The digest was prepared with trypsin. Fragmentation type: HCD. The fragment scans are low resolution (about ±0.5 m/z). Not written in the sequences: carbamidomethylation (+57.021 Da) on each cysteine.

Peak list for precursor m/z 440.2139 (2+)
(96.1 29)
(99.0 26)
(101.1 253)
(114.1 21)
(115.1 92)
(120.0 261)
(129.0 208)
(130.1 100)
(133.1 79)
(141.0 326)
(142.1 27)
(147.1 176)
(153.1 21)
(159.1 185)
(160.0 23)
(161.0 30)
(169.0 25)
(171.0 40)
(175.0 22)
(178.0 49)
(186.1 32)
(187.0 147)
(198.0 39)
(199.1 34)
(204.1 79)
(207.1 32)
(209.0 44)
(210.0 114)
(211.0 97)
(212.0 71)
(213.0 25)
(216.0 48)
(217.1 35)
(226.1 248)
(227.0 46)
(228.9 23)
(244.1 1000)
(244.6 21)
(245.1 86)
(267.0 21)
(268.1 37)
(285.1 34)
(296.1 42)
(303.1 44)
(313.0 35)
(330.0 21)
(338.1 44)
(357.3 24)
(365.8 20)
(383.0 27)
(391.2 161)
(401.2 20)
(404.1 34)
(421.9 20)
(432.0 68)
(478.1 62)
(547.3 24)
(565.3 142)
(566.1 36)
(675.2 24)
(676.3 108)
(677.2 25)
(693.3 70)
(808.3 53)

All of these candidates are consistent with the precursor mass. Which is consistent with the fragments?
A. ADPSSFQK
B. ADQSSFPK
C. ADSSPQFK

ADQSSFPK, choice B. b and y ions matched to peaks: 5 for A, 8 for B and 5 for C.

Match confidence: 99%
Peaks accounted for: 120.0 [imm F]; 129.0 [y1-H2O+]; 147.1 [y1+]; 159.1 [a2+]; 169.0 [b2-H2O+]; 187.0 [b2+]; 226.1 [y2-H2O+]; 244.1 [y2+]; 391.2 [y3+]; 547.3 [y5-H2O+]; 565.3 [y5+]; 566.1 [y5+ 13C]; 675.2 [y6-H2O+]; 676.3 [y6-NH3+]; 677.2 [y6-NH3+ 13C]; 693.3 [y6+]; 808.3 [y7+]